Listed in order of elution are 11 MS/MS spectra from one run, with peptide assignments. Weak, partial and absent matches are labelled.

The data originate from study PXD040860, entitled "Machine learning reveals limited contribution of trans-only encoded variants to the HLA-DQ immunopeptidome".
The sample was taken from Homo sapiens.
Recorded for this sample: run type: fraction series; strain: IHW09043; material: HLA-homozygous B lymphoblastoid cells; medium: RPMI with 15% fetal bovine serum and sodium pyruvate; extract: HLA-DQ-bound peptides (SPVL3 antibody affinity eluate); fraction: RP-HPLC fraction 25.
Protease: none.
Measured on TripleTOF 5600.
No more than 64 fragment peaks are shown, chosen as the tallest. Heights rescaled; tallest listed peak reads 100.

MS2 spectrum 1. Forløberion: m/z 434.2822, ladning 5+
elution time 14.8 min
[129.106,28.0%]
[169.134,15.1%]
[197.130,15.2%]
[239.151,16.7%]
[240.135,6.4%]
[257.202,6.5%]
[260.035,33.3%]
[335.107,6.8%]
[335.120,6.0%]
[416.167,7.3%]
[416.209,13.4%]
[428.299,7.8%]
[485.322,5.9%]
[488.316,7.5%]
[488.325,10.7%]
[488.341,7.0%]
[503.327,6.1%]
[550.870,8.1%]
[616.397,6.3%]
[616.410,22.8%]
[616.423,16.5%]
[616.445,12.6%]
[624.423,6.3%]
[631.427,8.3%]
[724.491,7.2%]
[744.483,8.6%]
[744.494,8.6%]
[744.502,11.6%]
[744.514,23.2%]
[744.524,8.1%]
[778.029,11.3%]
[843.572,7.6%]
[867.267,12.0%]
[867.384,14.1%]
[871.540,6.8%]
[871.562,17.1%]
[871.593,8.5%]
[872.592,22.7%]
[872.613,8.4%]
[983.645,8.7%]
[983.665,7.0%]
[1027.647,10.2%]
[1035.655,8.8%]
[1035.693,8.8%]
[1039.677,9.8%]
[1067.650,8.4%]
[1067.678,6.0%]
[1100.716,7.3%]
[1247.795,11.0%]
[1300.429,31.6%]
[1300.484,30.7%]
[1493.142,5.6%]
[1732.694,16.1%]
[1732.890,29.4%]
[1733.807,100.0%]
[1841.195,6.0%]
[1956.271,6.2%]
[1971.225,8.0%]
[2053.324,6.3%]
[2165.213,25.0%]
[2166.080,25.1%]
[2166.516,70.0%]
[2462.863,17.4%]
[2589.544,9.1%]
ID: PVVKQRVLFVEKKKIRSL
How sure: 90%
Mass error: +0.8 ppm
Matched intensity: 19%
Taxon: Homo sapiens
Assigned peaks:
488.32 y4
616.41 y5
744.51 y6
872.61 y7
1100.72 y9
550.87 y9^2
1247.80 y10
1971.23 y16
1035.66 y17^2
197.13 b2
1067.68 b9
428.30 y7-NH3^2
983.65 y8-H2O
2053.32 y17-NH3
169.13 a2
1039.68 a9

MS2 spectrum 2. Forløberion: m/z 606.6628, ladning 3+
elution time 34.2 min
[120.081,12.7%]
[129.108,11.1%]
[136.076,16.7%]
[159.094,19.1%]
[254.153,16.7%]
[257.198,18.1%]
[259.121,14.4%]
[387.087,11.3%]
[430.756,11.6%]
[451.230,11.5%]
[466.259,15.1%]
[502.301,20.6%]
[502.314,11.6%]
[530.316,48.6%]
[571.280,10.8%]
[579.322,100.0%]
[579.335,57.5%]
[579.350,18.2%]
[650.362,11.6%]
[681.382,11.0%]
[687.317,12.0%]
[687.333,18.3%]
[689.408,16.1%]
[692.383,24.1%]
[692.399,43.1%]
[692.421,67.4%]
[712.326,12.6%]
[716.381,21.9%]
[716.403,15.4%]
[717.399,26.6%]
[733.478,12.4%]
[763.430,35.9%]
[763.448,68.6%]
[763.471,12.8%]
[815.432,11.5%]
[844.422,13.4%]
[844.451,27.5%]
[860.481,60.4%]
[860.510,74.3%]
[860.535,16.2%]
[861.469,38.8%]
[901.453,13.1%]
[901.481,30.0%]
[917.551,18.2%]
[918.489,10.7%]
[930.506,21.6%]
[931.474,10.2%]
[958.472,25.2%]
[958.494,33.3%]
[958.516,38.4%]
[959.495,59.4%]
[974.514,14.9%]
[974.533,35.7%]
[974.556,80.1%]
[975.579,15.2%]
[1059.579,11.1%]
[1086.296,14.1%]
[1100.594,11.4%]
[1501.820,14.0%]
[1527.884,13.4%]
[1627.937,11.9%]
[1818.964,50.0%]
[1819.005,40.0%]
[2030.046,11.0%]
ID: PRLYWQGGPALGRSFL
How sure: 90%
Mass error: -3.9 ppm
Matched intensity: 37%
Taxon: Homo sapiens
Assigned peaks:
579.32 y5
692.40 y6
763.45 y7
860.51 y8
430.76 y8^2
917.55 y9
974.53 y10
254.15 b2
530.32 b4
716.38 b5
844.45 b6
901.48 b7
451.23 b7^2
958.49 b8
502.31 a4
930.51 a8
120.08 imm F
136.08 imm Y
159.09 imm W

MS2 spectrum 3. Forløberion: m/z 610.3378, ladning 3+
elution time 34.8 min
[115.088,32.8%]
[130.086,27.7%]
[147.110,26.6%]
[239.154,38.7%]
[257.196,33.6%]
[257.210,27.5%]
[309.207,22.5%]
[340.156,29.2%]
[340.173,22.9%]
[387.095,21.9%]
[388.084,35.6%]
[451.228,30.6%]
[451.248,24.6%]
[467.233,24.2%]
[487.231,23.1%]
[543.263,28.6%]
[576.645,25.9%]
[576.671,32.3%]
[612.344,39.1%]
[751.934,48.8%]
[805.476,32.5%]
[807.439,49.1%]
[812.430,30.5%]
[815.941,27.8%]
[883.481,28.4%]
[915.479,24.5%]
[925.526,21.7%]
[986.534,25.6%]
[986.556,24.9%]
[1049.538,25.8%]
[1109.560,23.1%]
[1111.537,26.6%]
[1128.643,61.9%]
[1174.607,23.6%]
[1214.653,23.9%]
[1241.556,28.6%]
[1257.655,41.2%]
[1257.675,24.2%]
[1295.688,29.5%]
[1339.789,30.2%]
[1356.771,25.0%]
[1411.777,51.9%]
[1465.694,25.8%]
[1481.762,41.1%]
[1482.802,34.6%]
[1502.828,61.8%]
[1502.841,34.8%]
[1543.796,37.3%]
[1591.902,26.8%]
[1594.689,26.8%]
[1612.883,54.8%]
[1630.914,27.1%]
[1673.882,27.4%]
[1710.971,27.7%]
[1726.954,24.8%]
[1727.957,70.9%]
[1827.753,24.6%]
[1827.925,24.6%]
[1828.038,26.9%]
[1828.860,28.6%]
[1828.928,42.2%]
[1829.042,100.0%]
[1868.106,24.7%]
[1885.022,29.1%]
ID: TPQNFLAVLRGDAEAVK
How sure: 90%
Mass error: +4.0 ppm
Matched intensity: 27%
Taxon: Homo sapiens
Assigned peaks:
147.11 y1
1128.64 y11
1502.83 y14
751.93 y14^2
1630.91 y15
815.94 y15^2
1727.96 y16
130.09 y1-NH3
612.34 y12-H2O^2
1612.88 y15-H2O
807.44 y15-NH3^2
1710.97 y16-NH3
1295.69 b12-NH3
487.23 PQNF internal

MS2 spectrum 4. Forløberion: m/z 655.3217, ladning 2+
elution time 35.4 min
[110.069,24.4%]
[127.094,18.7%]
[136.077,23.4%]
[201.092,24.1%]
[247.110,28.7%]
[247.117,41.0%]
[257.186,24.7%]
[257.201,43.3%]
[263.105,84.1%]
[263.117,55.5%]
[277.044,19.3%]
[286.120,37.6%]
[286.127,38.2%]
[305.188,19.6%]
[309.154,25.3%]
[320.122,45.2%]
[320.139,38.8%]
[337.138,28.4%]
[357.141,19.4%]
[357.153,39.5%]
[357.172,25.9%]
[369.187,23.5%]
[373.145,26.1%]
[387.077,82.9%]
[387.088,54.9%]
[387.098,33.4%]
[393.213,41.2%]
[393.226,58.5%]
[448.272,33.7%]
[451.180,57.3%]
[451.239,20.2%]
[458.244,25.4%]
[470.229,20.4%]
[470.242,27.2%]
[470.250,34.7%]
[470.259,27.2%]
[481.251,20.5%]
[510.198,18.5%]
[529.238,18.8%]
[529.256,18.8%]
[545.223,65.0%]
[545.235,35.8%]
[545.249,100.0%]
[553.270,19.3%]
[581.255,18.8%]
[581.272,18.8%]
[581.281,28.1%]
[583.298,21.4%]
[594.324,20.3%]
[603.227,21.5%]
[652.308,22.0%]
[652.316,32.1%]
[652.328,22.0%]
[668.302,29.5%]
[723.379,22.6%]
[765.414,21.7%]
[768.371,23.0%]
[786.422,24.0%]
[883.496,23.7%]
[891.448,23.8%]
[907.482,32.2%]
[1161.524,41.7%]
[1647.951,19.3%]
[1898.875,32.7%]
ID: (-17.03)-QALPMGALPQGPM(+15.99)
How sure: 90%
Mass error: +6.3 ppm
Matched intensity: 14%
Taxon: Homo sapiens
Assigned peaks:
263.11 y2
320.12 y3
545.24 y5
393.21 b4
581.27 b6
652.32 b7
594.32 y6-CH4SO
553.27 a6

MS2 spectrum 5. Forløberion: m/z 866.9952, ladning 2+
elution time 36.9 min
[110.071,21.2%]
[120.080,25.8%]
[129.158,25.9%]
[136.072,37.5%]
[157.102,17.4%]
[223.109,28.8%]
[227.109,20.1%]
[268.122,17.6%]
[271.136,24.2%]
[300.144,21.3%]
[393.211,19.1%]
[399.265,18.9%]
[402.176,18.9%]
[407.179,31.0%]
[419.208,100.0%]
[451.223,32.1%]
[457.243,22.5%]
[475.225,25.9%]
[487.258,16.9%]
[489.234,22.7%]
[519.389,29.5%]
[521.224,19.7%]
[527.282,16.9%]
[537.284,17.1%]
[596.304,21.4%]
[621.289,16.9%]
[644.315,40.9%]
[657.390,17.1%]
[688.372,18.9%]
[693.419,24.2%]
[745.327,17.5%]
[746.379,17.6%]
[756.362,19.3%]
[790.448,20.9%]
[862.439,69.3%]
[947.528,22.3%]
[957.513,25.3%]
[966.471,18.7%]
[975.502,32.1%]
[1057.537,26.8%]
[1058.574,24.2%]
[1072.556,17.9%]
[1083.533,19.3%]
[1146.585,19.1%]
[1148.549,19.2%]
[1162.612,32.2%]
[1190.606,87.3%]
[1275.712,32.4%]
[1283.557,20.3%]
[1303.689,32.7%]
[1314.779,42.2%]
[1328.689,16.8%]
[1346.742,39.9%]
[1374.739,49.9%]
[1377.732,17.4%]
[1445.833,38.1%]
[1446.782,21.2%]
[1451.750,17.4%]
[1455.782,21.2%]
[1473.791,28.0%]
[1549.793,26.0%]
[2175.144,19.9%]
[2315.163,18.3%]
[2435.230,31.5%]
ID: RFDPQFALTNIAVLK
How sure: 99%
Mass error: +5.0 ppm
Matched intensity: 40%
Taxon: Homo sapiens
Assigned peaks:
1314.78 y12
419.21 b3
644.32 b5
862.44 b7
975.50 b8
1190.61 b10
1303.69 b11
1374.74 b12
1473.79 b13
402.18 b3-NH3
957.51 b8-H2O
1058.57 b9-H2O
1455.78 b13-H2O
947.53 a8
1162.61 a10
1346.74 a12
120.08 imm F

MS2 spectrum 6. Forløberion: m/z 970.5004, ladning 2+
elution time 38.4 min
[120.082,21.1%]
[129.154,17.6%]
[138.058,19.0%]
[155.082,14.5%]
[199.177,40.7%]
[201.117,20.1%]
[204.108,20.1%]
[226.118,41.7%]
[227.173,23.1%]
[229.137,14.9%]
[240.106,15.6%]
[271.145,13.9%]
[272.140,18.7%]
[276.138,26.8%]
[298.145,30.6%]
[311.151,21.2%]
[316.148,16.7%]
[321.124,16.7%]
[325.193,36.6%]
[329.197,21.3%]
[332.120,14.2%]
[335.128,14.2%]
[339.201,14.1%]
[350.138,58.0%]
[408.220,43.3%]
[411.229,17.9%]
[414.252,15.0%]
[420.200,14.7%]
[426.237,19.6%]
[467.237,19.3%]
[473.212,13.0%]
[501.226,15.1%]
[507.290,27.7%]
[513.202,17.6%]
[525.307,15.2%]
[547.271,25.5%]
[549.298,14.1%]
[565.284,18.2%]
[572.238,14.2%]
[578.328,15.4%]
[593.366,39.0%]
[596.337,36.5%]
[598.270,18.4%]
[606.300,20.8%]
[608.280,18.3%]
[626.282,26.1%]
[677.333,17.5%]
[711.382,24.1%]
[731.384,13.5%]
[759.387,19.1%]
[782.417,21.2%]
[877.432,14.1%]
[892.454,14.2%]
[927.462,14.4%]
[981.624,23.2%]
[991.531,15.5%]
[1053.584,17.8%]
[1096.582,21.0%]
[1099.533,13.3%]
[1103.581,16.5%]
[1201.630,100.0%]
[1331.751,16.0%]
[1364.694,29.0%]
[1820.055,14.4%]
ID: LISDFYPGAVTVAWKADS
How sure: 90%
Mass error: +7.0 ppm
Matched intensity: 39%
Assigned peaks:
420.20 y4
606.30 y5
677.33 y6
877.43 y8
1201.63 y12
1364.69 y13
227.17 b2
759.39 y7-NH3
411.23 b4-H2O
199.18 a2
226.12 PGA internal
298.15 ISD-H2O internal
316.15 ISD internal
325.19 PGAV internal
350.14 SDF internal
426.24 PGAVT internal
513.20 SDFY internal
525.31 PGAVTV internal
120.08 imm F

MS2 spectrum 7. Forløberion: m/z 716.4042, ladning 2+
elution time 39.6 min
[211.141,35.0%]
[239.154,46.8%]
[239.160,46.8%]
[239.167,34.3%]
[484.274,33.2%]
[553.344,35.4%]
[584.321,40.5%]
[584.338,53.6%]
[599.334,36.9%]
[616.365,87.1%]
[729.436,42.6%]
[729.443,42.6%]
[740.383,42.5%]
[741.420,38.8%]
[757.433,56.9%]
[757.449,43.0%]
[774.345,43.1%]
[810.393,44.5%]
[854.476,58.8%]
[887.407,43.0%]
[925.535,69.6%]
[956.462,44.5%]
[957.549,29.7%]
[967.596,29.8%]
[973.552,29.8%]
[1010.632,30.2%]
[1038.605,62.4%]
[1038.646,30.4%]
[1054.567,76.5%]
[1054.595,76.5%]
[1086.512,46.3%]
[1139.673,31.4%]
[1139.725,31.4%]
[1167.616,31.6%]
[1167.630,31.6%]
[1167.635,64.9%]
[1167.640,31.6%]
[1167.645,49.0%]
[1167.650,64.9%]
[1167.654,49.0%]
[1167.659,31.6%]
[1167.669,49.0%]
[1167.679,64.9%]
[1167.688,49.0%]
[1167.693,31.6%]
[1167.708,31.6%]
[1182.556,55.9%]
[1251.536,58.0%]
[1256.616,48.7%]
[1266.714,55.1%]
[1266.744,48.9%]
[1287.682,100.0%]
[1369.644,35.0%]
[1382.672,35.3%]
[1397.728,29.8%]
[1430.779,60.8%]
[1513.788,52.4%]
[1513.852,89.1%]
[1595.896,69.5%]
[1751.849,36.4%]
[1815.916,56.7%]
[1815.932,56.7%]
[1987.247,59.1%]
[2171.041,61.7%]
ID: IPVSRGFPIAEVF
How sure: 99%
Mass error: +1.2 ppm
Matched intensity: 18%
Taxon: Homo sapiens
Assigned peaks:
211.14 b2
553.34 b5
757.43 b7
854.48 b8
967.60 b9
484.27 b9^2
1038.61 b10
1167.65 b11
584.34 b11^2
1266.71 b12
740.38 b7-NH3
729.44 a7

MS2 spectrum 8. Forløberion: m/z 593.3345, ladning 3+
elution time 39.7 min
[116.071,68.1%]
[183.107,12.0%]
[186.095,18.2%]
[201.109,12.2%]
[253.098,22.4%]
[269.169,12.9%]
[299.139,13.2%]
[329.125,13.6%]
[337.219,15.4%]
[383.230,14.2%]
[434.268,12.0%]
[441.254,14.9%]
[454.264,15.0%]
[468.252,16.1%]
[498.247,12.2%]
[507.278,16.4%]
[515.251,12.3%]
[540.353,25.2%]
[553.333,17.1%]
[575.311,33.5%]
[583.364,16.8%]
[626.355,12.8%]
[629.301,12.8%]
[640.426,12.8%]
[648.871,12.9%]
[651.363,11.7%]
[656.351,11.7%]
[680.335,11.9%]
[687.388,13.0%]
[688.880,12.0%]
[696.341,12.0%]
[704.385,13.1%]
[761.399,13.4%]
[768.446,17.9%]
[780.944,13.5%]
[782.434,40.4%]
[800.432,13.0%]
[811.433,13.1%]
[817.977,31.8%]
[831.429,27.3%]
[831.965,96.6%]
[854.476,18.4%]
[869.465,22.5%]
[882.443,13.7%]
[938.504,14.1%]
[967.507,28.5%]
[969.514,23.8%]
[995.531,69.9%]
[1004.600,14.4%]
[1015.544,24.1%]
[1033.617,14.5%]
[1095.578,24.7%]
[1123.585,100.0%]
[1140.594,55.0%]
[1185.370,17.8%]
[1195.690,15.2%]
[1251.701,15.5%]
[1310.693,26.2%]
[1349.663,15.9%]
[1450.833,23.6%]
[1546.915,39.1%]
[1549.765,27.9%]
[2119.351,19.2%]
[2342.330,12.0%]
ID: GPVDEVRELQKAIGAVP
How sure: 90%
Mass error: +4.6 ppm
Matched intensity: 32%
Taxon: Homo sapiens
Assigned peaks:
116.07 y1
882.44 b8
995.53 b9
498.25 b9^2
1123.59 b10
1251.70 b11
626.36 b11^2
782.43 b15^2
831.97 b16^2
1095.58 a10

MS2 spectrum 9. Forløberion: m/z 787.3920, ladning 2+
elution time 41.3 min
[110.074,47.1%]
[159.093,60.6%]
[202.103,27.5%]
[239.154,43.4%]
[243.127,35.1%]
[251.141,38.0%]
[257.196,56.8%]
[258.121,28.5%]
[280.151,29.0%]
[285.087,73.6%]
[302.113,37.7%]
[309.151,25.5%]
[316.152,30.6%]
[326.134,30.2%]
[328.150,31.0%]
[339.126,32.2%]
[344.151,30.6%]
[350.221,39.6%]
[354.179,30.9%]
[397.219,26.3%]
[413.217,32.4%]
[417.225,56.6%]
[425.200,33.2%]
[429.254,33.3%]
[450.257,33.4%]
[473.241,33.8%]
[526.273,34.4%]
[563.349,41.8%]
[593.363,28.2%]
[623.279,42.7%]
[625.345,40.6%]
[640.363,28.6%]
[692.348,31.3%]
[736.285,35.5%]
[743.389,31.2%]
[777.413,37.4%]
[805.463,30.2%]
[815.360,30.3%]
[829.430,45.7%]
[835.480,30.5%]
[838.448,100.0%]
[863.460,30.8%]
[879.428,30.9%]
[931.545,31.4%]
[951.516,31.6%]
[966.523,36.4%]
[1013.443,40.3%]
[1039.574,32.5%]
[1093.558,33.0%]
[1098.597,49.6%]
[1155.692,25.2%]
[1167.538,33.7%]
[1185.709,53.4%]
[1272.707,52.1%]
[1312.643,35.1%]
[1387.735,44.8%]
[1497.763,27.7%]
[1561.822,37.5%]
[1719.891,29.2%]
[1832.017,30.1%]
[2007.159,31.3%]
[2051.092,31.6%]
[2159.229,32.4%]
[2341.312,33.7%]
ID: WDSSFLGGVVHLEAG
How sure: 99%
Mass error: +7.7 ppm
Matched intensity: 27%
Taxon: Homo sapiens
Assigned peaks:
526.27 y5
625.35 y6
838.45 y9
951.52 y10
1098.60 y11
1272.71 y13
1387.74 y14
302.11 b2
623.28 b5
258.12 y3-H2O
1167.54 b11-H2O
350.22 VHL internal
110.07 imm H
159.09 imm W

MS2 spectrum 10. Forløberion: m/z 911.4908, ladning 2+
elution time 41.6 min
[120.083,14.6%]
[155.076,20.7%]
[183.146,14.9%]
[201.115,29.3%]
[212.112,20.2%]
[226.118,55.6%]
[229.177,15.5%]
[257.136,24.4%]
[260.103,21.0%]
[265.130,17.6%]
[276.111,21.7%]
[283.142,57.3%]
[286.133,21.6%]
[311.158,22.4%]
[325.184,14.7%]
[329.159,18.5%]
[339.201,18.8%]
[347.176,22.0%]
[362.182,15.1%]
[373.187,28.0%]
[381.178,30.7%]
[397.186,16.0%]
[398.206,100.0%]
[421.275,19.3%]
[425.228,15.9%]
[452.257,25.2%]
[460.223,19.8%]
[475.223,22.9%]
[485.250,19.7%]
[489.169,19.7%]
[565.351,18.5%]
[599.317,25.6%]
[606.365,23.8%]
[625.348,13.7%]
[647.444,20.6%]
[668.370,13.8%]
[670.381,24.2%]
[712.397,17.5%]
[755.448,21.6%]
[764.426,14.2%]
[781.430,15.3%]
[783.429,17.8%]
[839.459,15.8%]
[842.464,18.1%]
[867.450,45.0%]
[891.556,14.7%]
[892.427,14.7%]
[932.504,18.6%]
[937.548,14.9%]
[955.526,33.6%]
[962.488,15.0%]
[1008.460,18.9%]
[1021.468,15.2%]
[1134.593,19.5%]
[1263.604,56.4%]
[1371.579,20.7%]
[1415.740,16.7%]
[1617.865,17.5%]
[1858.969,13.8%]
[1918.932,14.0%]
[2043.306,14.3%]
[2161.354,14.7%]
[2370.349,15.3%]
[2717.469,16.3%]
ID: ATPLLM(+15.99)QALPMGALPQGP
How sure: 60%
Also possible: none of these (prob. 40%)
Assigned peaks:
398.21 y4
867.45 y9
842.46 b8
955.53 b9
283.14 y3-H2O
381.18 y4-NH3
155.08 b2-H2O
625.35 b6-H2O
937.55 b9-H2O

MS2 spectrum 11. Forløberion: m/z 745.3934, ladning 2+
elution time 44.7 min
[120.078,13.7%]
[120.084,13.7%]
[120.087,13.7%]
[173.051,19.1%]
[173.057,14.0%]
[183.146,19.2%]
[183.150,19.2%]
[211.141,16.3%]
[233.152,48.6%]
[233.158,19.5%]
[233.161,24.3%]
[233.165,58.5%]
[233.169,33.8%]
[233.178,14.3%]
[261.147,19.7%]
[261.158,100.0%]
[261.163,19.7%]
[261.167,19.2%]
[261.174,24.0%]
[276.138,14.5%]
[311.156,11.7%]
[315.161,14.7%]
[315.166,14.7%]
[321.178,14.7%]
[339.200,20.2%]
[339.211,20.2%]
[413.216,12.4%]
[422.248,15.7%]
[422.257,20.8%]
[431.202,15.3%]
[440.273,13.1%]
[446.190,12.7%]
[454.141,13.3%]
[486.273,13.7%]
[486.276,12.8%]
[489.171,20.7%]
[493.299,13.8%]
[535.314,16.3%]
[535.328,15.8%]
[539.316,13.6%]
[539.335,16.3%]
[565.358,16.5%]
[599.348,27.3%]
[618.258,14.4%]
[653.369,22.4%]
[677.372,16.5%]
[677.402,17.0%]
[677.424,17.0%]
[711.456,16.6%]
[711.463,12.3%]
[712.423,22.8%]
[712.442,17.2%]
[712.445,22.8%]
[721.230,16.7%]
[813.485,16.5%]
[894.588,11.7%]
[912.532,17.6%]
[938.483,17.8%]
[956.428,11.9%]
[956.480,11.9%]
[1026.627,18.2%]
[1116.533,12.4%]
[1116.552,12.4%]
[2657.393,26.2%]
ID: FILPIGATVNMDGAA
How sure: 90%
Mass error: +5.1 ppm
Matched intensity: 24%
Assigned peaks:
1116.53 y12
261.16 b2
712.44 b7
813.49 b8
912.53 b9
1026.63 b10
233.17 a2
315.17 TVN internal
339.20 PIGA internal
539.32 PIGATV internal
120.08 imm F